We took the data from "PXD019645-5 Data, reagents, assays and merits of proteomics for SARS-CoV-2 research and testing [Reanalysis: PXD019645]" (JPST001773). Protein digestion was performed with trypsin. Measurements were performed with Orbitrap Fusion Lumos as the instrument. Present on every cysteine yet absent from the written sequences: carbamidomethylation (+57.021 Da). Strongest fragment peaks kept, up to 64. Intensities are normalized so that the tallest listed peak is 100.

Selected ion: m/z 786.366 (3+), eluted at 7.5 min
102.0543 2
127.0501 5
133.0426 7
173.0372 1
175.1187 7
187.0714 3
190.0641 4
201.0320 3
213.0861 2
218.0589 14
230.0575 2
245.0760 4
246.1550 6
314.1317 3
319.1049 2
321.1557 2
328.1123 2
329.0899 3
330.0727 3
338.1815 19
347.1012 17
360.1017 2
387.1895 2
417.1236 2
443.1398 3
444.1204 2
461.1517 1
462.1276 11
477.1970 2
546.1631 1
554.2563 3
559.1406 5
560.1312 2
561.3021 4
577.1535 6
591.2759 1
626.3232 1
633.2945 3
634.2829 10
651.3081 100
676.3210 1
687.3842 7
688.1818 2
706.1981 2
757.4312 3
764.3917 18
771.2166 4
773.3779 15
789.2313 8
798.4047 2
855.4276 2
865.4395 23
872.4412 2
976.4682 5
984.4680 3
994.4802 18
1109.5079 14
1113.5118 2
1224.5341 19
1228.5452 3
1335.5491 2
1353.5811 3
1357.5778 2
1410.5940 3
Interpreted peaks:
175.1187,y1 +R
246.1550,y2 +A
561.3021,y5 +SID
676.3210,y6 +D
773.3779,y7 +P
387.1895,y7^2
872.4412,y8 +V
626.3232,b6
798.4047,b8 +TA
855.4276,b9 +G
984.4680,b10 +E
1113.5118,b11 +E
1228.5452,b12 +D
1357.5778,b13 +E
127.0501,b2-H2O
102.0543,E immonium
Rank 1: SGERPVTAGEEDEQVPDSIDAR (0.90)
PTMs: none | Elemental formula: C95H153N29O41 | Theoretical neutral mass: 2356.0779 Da | Intensity explained: 14% | Backbone bonds with an ion: 13 of 21 | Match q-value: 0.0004
Probably co-isolated: CGEDDETIPSEYR/2 at m/z 785.82, with b2 218.0589, y2 338.1815, b3 347.1012, b4 462.1276, y4 554.2563, b5 577.1535, y5 651.3081, b6 706.1981, y6 764.3917, y7 865.4395, y8 994.4802, y9 1109.5079, y10 1224.5341, y11 1353.5811, y12 1410.5940